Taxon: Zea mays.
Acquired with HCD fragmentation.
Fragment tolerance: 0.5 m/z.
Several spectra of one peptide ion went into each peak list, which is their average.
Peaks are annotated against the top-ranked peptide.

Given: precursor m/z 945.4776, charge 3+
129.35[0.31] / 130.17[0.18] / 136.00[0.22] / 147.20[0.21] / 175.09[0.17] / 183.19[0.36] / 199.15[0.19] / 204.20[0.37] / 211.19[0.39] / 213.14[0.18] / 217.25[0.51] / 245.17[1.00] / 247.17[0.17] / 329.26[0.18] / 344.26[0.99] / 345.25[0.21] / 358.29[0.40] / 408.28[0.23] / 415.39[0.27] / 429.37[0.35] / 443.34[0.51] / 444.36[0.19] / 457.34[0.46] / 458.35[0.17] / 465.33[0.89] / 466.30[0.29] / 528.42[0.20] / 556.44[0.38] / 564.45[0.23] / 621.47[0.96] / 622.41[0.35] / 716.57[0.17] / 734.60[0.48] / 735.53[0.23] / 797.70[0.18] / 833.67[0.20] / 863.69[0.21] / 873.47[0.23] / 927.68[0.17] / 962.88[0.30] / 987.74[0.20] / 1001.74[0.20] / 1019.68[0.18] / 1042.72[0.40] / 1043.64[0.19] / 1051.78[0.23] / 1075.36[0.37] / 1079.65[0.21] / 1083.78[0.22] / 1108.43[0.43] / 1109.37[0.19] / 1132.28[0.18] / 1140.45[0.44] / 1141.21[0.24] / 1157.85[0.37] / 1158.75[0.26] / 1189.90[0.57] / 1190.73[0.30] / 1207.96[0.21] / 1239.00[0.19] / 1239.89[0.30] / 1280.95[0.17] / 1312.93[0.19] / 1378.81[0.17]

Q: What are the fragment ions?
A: y(1)+ (147.20), y(2)+ (204.20), y(4)+ (408.28), y(5)+ (465.33), y(6)+ (564.45), y(7)+ (621.47), y(8)+ (734.60), y(9)+ (833.67), y(19)++ (1019.68), y(20)++ (1083.78), y(21)++ (1140.45), y(22)++ (1189.90), y(23)++ (1239.00), y(24)++ (1312.93), b(2)+ (211.19), b(3)+ (358.29), b(4)+ (457.34), b(5)+ (556.44), b(7)+ (797.70), b(17)++ (1001.74), y(8)-H2O+ (716.57), a(2)+ (183.19), a(5)+ (528.42), b(4)+ 13C (458.35), y(5)+ 13C (466.30), y(7)+ 13C (622.41), y(8)+ 13C (735.53)

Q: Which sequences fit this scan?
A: {"IPFVVLQDATNHFDEQM[Oxidation]VIGVGGFGK": "99%"}

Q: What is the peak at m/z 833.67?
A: The peak at m/z 833.67 is y(9)+: the last 9 residues (VIGVGGFGK), charge 1+.

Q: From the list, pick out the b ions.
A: b2, b3, b4, b5, b7 and b17.

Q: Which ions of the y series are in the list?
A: y1, y2, y4, y5, y6, y7, y8, y9, y19, y20, y21, y22, y23 and y24.